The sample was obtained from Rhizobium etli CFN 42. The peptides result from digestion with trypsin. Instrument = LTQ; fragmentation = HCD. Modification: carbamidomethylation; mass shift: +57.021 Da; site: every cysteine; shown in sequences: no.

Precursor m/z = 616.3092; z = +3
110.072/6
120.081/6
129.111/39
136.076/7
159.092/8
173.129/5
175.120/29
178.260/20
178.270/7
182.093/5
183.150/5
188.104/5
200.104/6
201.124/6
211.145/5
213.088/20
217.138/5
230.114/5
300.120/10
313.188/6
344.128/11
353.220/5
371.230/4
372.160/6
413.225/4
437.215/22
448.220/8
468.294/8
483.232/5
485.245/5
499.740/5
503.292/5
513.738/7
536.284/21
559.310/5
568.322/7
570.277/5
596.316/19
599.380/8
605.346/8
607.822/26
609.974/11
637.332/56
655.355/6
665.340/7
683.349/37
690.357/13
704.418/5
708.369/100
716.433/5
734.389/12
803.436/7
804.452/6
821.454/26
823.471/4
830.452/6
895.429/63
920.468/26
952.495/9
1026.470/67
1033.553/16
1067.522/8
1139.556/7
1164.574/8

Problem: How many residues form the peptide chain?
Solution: Peptide length = 17 residues.

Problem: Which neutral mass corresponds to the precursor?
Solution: Multiplying (m/z − 1.00728) by 3 gives a neutral mass of 1845.906 Da.

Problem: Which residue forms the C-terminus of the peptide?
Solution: Arginine [R].

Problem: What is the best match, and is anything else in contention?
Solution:
1) DRGPGISPDMIATVFDR (99%)

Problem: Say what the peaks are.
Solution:
ion	m/z
Imm-F	120.081
IS-CO internal	173.129
y1	175.120
IS internal	201.124
PD internal	213.088
SPD internal	300.120
PDM internal	344.128
y3	437.215
b9++	448.220
b5	483.232
b10++	513.738
y4	536.284
a6	568.322
b11++	570.277
b6	596.316
y5	637.332
a7	655.355
b7-H2O	665.340
b7	683.349
y6-H2O	690.357
y6	708.369
y7-H2O	803.436
y7	821.454
b9	895.429
y8	952.495
b10	1026.470
y9	1067.522
b11	1139.556
y10	1164.574

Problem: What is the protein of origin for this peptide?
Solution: histidine kinase (RHE_CH00030, Q2KE73), residues 785 to 801.

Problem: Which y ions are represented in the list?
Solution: y1, y3, y4, y5, y6, y7, y8, y9 and y10.